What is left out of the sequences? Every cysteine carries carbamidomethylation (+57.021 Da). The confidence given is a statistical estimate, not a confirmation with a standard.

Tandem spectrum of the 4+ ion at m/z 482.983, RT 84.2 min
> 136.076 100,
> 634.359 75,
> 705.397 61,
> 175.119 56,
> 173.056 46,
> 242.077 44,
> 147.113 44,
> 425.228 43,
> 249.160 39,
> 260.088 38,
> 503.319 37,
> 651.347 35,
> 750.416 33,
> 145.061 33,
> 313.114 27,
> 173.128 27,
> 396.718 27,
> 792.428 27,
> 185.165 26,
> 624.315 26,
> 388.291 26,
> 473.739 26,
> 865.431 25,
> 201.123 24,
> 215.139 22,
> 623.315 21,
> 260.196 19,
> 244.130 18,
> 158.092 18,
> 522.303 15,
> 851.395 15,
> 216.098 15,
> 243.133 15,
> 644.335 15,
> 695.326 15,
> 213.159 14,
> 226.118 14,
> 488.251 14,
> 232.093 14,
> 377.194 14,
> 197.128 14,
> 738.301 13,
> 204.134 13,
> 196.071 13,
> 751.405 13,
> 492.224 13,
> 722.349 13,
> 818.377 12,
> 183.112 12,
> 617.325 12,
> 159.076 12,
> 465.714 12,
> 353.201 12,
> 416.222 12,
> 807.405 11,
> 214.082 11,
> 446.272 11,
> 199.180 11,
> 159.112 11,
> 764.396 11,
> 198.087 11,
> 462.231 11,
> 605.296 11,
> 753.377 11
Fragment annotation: 136.076 (imm. Y); 158.092 (y1-NH3); 175.119 (y1); 249.160 (a2); 377.194 (y3); 462.231 (b4); 492.224 (y4); 605.296 (y5); 722.349 (b6); 818.377 (y15-NH3^2)
Candidate sequences:
1. YINAM(+15.99)IAHHEGALDMAR (prob. 0.90)
Mods: oxidation on M5
Elemental formula: C82H129N25O25S2
Theoretical neutral mass: 1927.9033 Da
Share of listed intensity explained: 19%
Observed mass: 1927.903 Da
Order not fixed by the main ion series: Y1-A4, M5-I6, A7-A12, M15-A16

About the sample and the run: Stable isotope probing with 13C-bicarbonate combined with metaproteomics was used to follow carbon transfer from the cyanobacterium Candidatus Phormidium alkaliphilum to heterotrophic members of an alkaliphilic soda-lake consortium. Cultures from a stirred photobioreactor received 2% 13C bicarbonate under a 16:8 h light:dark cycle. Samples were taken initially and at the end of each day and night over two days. Sample conditions: organism: cyanobacterial consortium (Candidatus Phormidium alkaliphilum with heterotrophic bacteria); material: cell pellet; treatment: 13C-bicarbonate (2% 13C); setting: stirred photobioreactor, 16:8 h light:dark. Cleaved with trypsin. Instrument: Q Exactive, HCD.